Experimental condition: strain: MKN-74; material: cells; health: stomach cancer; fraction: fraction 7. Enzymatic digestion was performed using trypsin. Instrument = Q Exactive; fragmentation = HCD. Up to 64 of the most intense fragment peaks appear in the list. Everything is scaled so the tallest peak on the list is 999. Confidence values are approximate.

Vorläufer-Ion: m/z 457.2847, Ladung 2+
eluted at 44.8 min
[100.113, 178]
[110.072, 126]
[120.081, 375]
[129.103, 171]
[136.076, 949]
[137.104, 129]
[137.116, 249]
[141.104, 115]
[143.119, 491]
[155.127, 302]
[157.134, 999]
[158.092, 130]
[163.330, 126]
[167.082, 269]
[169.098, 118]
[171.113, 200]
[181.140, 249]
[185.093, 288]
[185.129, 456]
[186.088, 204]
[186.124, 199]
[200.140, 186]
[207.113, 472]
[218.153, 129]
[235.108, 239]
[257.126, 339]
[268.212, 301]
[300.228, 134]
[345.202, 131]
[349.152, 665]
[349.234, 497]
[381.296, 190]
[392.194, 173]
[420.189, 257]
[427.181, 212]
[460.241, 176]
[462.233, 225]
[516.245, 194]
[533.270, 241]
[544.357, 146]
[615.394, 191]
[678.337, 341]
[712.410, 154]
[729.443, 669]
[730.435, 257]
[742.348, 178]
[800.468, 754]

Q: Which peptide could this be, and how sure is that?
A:
1. IANAYIIK(+8.01): 0.99

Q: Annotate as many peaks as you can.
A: 136.076 imm Y, 137.116 y(1)-H2O, 155.127 y(1), 157.134 a(2), 158.092 internal AN-CO, 185.129 b(2), 186.088 internal AN, 207.113 internal AY-CO, 235.108 internal AY, 257.126 internal ANA, 268.212 y(2), 349.152 internal NAY, 381.296 y(3), 420.189 internal ANAY, 462.233 internal NAYI, 516.245 b(5)-NH3, 533.270 b(5), 544.357 y(4), 615.394 y(5), 712.410 y(6)-NH3, 729.443 y(6), 800.468 y(7)

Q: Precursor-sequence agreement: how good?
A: Referenced to the computed m/z of 457.2835, the error is +2.7 ppm.

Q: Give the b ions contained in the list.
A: b2 and b5.

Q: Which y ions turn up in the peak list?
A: y1, y2, y3, y4, y5, y6 and y7.

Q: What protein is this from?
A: Regulator of microtubule dynamics protein 1 (RMDN1, Q96DB5), residues 184 to 191.